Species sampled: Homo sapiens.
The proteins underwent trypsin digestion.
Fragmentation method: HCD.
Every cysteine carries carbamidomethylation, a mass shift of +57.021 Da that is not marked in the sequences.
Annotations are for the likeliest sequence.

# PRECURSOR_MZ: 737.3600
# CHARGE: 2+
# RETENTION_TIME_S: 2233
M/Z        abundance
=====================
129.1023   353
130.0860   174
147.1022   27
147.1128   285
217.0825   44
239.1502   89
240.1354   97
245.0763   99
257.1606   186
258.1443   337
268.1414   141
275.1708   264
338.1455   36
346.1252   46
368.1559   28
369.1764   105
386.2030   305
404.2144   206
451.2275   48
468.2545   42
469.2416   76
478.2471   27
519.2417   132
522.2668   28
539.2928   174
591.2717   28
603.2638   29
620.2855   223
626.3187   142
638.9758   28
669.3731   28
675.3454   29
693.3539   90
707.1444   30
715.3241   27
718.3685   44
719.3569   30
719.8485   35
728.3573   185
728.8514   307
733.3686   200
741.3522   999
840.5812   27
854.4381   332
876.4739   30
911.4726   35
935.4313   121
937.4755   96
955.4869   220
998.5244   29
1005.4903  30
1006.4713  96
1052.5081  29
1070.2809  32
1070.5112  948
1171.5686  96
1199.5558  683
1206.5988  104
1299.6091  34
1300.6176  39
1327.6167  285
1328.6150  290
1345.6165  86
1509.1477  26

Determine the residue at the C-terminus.
Lysine, K.

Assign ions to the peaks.
b(7) = 741.3522, b(10) = 1070.5112, b(11) = 1199.5558, y(1)-18 = 129.1023, y(2)-17 = 258.1443, b(8) = 854.4381, prec-17^2+ = 728.8514, y(3)-18 = 386.2030, b(12) isotope = 1328.6150, b(12) = 1327.6167, y(1) = 147.1128, y(2) = 275.1708, y(5) = 620.2855, b(9) = 955.4869, y(3) = 404.2144, y(6) = 733.3686, y(2)-18 = 257.1606, prec-18^2+ = 728.3573, b(5) = 539.2928, y(1)-17 = 130.0860, b(6) = 626.3187, b(2) = 268.1414, y(4) = 519.2417, y(8) = 935.4313, y(11) = 1206.5988, int(DE) = 245.0763, y(9) = 1006.4713, b(9)-18 = 937.4755, b(9)-18^2+ = 469.2416, b(4)-17 = 451.2275, int(TDE) = 346.1252, int(TD) = 217.0825, b(4) = 468.2545, b(3)-17 = 338.1455, b(10)-18 = 1052.5081, y(5)-17 = 603.2638, b(11)-18^2+ = 591.2717, b(5)-17 = 522.2668, b(9)^2+ = 478.2471

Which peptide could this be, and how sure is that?
1. (pyro)-QRSLASDITDEQK (very high)

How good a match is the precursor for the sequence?
We calculate m/z 737.3626, so the error is -3.6 ppm.